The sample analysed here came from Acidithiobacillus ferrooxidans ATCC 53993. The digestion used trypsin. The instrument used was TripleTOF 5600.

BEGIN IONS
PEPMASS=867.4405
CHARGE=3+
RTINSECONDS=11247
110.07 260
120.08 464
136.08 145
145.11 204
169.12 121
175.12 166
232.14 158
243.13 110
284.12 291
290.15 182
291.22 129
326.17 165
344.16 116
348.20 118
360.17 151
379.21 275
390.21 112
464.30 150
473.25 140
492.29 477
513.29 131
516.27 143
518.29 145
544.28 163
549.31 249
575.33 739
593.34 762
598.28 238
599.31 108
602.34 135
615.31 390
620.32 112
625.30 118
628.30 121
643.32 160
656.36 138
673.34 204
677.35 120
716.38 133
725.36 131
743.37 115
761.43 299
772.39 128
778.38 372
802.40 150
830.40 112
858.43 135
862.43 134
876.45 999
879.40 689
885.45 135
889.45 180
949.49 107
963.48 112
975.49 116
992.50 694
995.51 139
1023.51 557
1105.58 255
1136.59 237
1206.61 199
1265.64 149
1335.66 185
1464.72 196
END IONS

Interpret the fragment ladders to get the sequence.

A neutral mass of 2599.300 Da follows from the precursor at m/z 867.4405 with charge 3+.

y series from the C-terminal end, starting value H2O + H+ (19.018):
y1 175.12: +156.10 = R
y2 290.15: +115.03 = D
y ion 615.31: +325.16 = an unassigned stretch
y ion 778.38: +163.07 = Y
y ion 992.50: +214.12 = a gap that fits L/I + T (order open)
y ion 1105.58: +113.08 = L/I
y ion 1206.61: +101.03 = T
y ion 1335.66: +129.05 = E
y ion 1464.72: +129.06 = E
MH+ - last y ion: 1135.59 = an unassigned stretch

b ladder as read from the N-terminus, with a proton (1.007) as the base:
b1 232.14: +231.13 = S with the terminal +144.10
b2 379.21: +147.07 = F
b3 492.29: +113.08 = L/I
b4 593.34: +101.05 = T
b6 761.43: +168.09 = a gap that fits A + P (order open)
b7 876.45: +115.02 = D
b8 1023.51: +147.06 = F
b9 1136.59: +113.08 = L/I
b10 1265.64: +129.05 = E

Reading, N- to C-terminus: [iTRAQ4plex]-SFLT[168.09 Da]DFLEETL[214.12 Da]Y[325.16 Da]DR (unresolved stretches are given as masses). Any L could be I.

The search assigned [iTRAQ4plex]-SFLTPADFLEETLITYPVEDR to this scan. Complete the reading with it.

Gap 168.09 -> PA (168.090)
Gap 214.12 -> IT (214.132)
Gap 325.16 -> PVE (325.164)
Peptide mass: 2599.318 Da (calculated).

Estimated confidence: 0.99
Peak annotations:
* 120.08 = imm. F
* 136.08 = imm. Y
* 175.12 = y1
* 232.14 = b1
* 284.12 = PAD internal
* 290.15 = y2
* 326.17 = PVE internal
* 379.21 = b2
* 464.30 = a3
* 492.29 = b3
* 544.28 = PADFL internal
* 575.33 = b4-H2O
* 593.34 = b4
* 598.28 = y5-NH3
* 615.31 = y5
* 761.43 = b6
* 778.38 = y6
* 858.43 = b7-H2O
* 876.45 = b7
* 879.40 = y7
* 975.49 = y8-NH3
* 992.50 = y8
* 995.51 = y17-H2O^2+
* 1023.51 = b8
* 1105.58 = y9
* 1136.59 = b9
* 1206.61 = y10
* 1265.64 = b10
* 1335.66 = y11
* 1464.72 = y12